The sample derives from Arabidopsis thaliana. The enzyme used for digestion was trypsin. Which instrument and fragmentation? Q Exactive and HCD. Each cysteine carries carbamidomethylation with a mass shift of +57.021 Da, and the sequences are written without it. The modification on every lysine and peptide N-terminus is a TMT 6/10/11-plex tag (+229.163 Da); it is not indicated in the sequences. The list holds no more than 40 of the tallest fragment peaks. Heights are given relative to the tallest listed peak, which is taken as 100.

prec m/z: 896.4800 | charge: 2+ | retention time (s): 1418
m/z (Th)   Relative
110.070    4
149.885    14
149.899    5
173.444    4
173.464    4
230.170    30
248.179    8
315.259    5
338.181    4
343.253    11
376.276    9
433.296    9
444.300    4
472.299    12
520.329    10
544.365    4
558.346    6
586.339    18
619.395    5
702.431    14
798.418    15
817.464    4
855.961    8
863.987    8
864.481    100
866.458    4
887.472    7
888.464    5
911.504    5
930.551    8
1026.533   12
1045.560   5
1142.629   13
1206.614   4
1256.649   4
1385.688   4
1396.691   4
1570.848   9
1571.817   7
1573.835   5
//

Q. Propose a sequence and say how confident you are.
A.
1. LENPDLDM[+15.9949]VSGK [99%]

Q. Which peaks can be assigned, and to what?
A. tag ion = 230.17, a1 = 315.26, b1 = 343.25, y1 = 376.28, y2 = 433.30, a2 = 444.30, b2 = 472.30, y3 = 520.33, a3 = 558.35, b3 = 586.34, y4 = 619.40, y5-CH4SO = 702.43, b5 = 798.42, y6-CH4SO = 817.46, prec-CH4SO++ = 864.48, prec-H2O++ = 887.47, b6 = 911.50, y7-CH4SO = 930.55, b7 = 1026.53, y9-CH4SO = 1142.63, y9 = 1206.61

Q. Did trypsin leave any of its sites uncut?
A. There are none.